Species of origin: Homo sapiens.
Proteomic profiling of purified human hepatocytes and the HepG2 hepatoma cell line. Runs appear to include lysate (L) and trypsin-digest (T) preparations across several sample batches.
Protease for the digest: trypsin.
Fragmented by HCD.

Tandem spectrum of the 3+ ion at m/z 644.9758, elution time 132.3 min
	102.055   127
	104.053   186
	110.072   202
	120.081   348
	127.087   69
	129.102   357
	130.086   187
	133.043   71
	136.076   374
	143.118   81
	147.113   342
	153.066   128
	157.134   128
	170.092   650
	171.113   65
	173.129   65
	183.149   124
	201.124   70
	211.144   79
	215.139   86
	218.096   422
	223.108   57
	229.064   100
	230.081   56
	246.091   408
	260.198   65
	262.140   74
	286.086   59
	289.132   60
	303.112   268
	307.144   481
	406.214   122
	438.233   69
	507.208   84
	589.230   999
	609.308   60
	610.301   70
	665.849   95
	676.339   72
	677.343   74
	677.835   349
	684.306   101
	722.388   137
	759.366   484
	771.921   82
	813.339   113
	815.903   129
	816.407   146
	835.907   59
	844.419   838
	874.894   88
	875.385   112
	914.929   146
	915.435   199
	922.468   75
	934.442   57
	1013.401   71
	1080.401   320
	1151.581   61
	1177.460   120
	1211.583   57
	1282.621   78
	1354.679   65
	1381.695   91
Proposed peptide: NMGLYGERVGAFTMVC[Carbamidomethyl]K
Reliability: good
Next best: n/a
Modifications: carbamidomethylation on C16 | Molecular formula: C83H133N23O24S3 | Monoisotopic mass: 1931.9056 Da | Precursor error: -0.0 ppm | Protein match: Aspartate aminotransferase, mitochondrial (GOT2, P00505) | Residues: 280-296 | Order not fixed by the main ion series: N1-M2, G6-M14
Explained peaks:
- 102.055: E immonium
- 104.053: M immonium
- 120.081: F immonium
- 129.102: y1-H2O+
- 130.086: y1-NH3+
- 133.043: C(cam) immonium
- 136.076: Y immonium
- 143.118: int GL-CO
- 147.113: y1+
- 171.113: int GL
- 218.096: a2+
- 229.064: b2-NH3+
- 246.091: b2+
- 286.086: b3-NH3+
- 289.132: y2-H2O+
- 303.112: b3+
- 307.144: y2+
- 406.214: y3+
- 677.835: y12++
- 759.366: y13++
- 815.903: y14++
- 816.407: y14++ 13C
- 835.907: y15-NH3++
- 844.419: y15++
- 1151.581: y10-NH3+